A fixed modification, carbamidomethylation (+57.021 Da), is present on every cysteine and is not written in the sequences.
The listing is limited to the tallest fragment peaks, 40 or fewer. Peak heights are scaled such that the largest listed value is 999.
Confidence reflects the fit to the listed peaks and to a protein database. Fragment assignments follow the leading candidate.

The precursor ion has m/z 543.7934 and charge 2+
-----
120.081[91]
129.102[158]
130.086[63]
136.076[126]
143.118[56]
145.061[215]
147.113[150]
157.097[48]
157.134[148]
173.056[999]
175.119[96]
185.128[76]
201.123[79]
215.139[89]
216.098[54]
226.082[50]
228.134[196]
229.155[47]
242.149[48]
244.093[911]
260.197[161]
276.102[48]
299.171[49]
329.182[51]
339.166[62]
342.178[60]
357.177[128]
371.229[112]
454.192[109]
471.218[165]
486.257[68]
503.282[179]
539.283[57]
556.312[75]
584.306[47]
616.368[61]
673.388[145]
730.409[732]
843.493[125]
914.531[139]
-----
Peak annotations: b1 (173.056), b2 (244.093), y7 (730.409), a1 (145.061), IN internal (228.134), y4 (503.282), b5 (471.218), y2 (260.197), y1-18 (129.102), y1 (147.113), AL-28 internal (157.134), y6 (673.388), y9 (914.531), b3 (357.177), y8 (843.493), y3-18 (371.229), AL internal (185.128), a6 (556.312), y4-17 (486.257), y1-17 (130.086), b3-18 (339.166), y5 (616.368), GGIN internal (342.178), a2 (216.098), a3 (329.182), b2-18 (226.082), ALGG internal (299.171), ALG internal (242.149), b6 (584.306)
Possible identities:
1) [+43.0058]-EALGGINELK | 99%
Molecular formula: C46H79N13O17 | Matched intensity: 87% | From protein: E3 ubiquitin-protein ligase RNF213 (RNF213, Q63HN8) | Species: Homo sapiens | Residues the ladder does not order: N7-E8

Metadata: In terms of species, the sample is from Homo sapiens. Sample details: clinical group: histologically normal; time: adult; material: monocytes; extract: basic reversed-phase peptide fractionation; method: basic reversed-phase fractionation, LTQ Orbitrap Elite; fraction: 21. Enzyme: trypsin. Fragmentation type: HCD.